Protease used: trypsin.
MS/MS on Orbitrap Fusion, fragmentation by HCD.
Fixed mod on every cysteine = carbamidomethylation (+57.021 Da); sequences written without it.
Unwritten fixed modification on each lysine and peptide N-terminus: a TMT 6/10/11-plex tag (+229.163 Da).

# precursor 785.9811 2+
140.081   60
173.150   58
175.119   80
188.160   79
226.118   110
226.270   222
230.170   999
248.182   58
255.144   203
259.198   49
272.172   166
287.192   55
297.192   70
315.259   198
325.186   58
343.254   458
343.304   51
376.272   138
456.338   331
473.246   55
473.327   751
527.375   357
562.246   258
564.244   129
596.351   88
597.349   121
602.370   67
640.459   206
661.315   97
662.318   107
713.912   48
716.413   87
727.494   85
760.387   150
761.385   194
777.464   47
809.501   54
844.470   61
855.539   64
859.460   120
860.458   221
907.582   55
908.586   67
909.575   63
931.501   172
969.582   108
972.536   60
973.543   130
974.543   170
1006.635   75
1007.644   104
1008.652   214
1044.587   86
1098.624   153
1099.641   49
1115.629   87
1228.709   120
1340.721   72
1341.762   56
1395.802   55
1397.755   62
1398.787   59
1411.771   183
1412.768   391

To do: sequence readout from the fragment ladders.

At charge 2+, a precursor m/z of 785.9811 gives a neutral mass of 1569.948 Da.

y-ion ladder, read starting at the C-terminus, from H2O plus a proton (19.018):
y1 376.272: +357.254 = K(+229.16)
y2 473.327: +97.055 = P
y3 602.370: +129.043 = E
y4 716.413: +114.043 = N
y5 844.470: +128.057 = Q
y6 931.501: +87.031 = S
y7 1044.587: +113.086 = L/I
y8 1115.629: +71.042 = A
y9 1228.709: +113.080 = L/I
Gap from the last y ion to MH+: 342.25 = L/I with the terminal +229.16

b ions read from the N-terminal end; the starting point is a proton (1.007):
b1 343.254: +342.247 = L/I with the terminal +229.16
b2 456.338: +113.084 = L/I
b3 527.375: +71.037 = A
b4 640.459: +113.084 = L/I
b5 727.494: +87.035 = S
b7 969.582: +242.088 = maybe N + Q; order not shown
b8 1098.624: +129.042 = E
From the last b ion to the whole peptide (MH+ - H2O): 454.32 = maybe K(+229.16) + P; order not shown

ILALSQNEPK is the matched peptide, and its calculated mass is 1569.950 Da. Telling L from I takes more than these masses.

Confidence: 0.99
Peaks accounted for:
whole tag 230.170
y2 473.327
b1 343.254
b3 527.375
b2 456.338
b4 640.459
a1 315.259
y6 931.501
b8 1098.624
y1 376.272
y9 1228.709
b7 969.582
y4 716.413
y8 1115.629
y7 1044.587
b5 727.494
y3 602.370
y5 844.470
prec-NH3²⁺ 777.464